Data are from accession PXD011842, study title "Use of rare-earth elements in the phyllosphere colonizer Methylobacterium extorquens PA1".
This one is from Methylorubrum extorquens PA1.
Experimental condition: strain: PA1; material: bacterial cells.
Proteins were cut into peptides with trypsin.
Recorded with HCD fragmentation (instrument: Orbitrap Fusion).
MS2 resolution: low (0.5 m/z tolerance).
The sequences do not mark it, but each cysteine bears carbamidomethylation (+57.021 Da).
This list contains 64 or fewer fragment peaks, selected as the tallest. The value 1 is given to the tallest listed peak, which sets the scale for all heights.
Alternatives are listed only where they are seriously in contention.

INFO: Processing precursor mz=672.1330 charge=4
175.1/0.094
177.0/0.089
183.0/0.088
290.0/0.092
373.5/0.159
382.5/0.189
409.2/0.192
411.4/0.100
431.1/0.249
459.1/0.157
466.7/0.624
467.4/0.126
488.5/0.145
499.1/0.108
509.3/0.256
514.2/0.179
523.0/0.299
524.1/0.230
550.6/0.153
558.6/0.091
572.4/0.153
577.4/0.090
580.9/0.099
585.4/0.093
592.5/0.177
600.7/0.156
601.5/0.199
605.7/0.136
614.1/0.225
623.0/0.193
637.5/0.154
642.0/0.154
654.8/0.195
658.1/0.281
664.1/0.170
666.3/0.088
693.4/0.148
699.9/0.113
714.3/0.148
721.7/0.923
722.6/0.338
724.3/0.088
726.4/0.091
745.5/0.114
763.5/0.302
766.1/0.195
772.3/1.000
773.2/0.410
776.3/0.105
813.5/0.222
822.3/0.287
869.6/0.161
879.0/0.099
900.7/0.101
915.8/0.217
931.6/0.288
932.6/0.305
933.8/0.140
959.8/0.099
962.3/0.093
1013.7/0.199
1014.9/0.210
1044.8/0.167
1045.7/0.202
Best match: HGLTPEAGPALVTGASGGVGSVAVALLKR
ID confidence: 0.99
Lower-ranked matches: none found
Calculated mass: 2684.4973 Da
Share of listed intensity explained: 43%
Cleavages seen: 11 of 28
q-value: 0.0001
Fragment annotation:
  175.1 y1
  382.5 b8++
  409.2 b4
  431.1 b9++
  466.7 b10++
  523.0 b11++
  572.4 b12++
  614.1 y13++ or b13-H2O++
  623.0 b13++
  693.4 y15++
  721.7 y16++
  745.5 b8-H2O
  763.5 b8
  772.3 y17++
  869.6 y8
  931.6 b10
  962.3 y21++
  1013.7 y10
  1044.8 b11